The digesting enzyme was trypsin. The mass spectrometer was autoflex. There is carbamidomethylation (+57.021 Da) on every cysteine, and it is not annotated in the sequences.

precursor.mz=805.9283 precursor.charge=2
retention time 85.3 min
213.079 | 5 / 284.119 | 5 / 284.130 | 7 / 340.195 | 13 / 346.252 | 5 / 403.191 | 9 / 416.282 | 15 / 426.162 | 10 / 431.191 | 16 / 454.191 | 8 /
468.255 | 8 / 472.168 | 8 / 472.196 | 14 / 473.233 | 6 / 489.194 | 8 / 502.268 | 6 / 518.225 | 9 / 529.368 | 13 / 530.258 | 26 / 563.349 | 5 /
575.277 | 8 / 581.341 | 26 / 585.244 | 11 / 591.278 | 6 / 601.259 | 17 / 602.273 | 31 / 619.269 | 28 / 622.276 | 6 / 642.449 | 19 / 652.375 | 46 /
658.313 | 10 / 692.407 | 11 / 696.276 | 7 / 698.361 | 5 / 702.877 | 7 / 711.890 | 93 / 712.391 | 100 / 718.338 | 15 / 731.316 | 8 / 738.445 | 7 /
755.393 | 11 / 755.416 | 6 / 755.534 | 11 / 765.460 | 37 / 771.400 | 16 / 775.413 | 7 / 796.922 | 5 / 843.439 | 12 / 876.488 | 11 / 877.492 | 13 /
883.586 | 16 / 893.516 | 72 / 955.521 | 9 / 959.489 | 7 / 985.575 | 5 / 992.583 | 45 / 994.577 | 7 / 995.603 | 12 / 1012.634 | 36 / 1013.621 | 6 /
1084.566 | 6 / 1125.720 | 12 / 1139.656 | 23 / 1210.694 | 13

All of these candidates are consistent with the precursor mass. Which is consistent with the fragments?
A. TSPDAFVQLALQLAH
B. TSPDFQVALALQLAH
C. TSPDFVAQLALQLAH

The answer is A.

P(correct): 0.98
Interpreted peaks: y13++ iso1 at 712.391, y13++ at 711.890, y8+ at 893.516, y6+ at 652.375, y9+ at 992.583, y7+ at 765.460, b6+ at 619.269, y5+ at 581.341, int(PDAFV) at 530.258, y10+ at 1139.656, b6-H2O+ at 601.259, int(PDAF) at 431.191, b7+ at 718.338, b5+ at 472.196, y11+ at 1210.694, y8-NH3+ iso1 at 877.492, y3+ at 340.195, y8-NH3+ at 876.488, int(PDAFVQ) at 658.313, b5-H2O+ at 454.191, y4+ at 468.255, y13-H2O++ at 702.877, b9+ at 959.489, y14++ at 755.416, a6+ at 591.278, p-H2O++ at 796.922